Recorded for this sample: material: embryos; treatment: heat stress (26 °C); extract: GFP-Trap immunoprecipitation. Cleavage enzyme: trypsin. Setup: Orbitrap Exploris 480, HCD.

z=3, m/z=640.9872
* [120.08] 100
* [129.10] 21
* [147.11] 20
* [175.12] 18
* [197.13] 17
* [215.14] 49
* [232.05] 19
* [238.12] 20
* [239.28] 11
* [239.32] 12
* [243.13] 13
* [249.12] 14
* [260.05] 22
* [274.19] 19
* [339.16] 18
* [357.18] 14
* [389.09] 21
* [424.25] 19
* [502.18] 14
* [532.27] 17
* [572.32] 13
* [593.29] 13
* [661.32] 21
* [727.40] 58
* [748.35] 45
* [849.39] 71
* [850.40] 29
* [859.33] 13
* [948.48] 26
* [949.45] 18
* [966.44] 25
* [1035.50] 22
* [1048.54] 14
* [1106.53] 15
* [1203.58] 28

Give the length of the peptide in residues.
18 residues in total.

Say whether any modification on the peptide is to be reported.
No, nothing to report.

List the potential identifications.
EIGGIFTPASVTSEEEVR, 0.99

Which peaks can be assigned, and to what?
175.12 -> y1 | 274.19 -> y2 | 532.27 -> y4 | 661.32 -> y5 | 748.35 -> y6 | 849.39 -> y7 | 948.48 -> y8 | 1035.50 -> y9 | 1106.53 -> y10 | 1203.58 -> y11 | 243.13 -> b2 | 357.18 -> b4 | 593.29 -> y11-18(2+) | 339.16 -> b4-18 | 215.14 -> a2 | 249.12 -> int(FT) | 120.08 -> imm. F

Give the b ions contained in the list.
b2 and b4.

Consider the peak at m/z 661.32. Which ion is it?
The peak at m/z 661.32 is the ion y5, which here means the last 5 residues (EEEVR), charge 1+.